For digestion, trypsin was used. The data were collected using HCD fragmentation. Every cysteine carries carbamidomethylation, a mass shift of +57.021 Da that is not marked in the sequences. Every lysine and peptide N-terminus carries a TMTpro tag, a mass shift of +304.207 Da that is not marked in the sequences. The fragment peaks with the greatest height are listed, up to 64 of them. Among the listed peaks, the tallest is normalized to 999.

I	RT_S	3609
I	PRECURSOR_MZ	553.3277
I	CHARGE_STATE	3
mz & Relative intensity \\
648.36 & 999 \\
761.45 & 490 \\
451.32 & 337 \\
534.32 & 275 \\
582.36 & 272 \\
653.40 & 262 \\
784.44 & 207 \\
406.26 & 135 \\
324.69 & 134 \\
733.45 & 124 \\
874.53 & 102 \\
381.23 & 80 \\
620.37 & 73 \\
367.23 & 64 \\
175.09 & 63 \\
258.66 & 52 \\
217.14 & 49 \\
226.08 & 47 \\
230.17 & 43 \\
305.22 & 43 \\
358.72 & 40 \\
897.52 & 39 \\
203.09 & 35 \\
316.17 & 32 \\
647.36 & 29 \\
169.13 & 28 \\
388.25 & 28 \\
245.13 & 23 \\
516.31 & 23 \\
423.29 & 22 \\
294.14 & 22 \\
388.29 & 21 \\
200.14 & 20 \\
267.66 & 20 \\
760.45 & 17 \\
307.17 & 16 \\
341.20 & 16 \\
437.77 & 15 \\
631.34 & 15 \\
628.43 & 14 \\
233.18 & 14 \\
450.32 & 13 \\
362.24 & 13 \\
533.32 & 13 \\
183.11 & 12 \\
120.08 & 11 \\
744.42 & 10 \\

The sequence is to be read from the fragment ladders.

The precursor has m/z 553.3277 and charge 3+, which gives a neutral mass of 1656.961 Da.

y ladder, starting at 19.018 for water plus a proton, read from the C-terminus:
y1 451.32: +432.30 = K(+304.21)
y2 582.36: +131.04 = M
y3 653.40: +71.04 = A
y4 784.44: +131.04 = M
y5 897.52: +113.08 = L/I
Gap from the last y ion to MH+: 760.45 = residues left unassigned

The b ladder begins at 1.007 (a proton) and is read from the N-terminus:
b1 406.26: +405.25 = T with the terminal +304.21
b2 534.32: +128.06 = Q
b3 648.36: +114.04 = N
b4 761.45: +113.09 = L/I
b5 874.53: +113.08 = L/I

The spectrum is assigned to TQNIIMAMK, calculated mass 1656.955 Da. Telling L from I takes more than these masses.

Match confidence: 0.99
Ion assignments: {"648.36": "b3", "761.45": "b4", "451.32": "y1", "534.32": "b2", "582.36": "y2", "653.40": "y3", "784.44": "y4", "406.26": "b1", "733.45": "a4", "874.53": "b5", "620.37": "a3", "175.09": "internal MA-28", "217.14": "internal IM-28", "305.22": "whole tag", "897.52": "y5", "203.09": "internal MA", "316.17": "internal IMA", "245.13": "internal IM", "516.31": "b2-18", "631.34": "b3-17", "744.42": "b4-17"}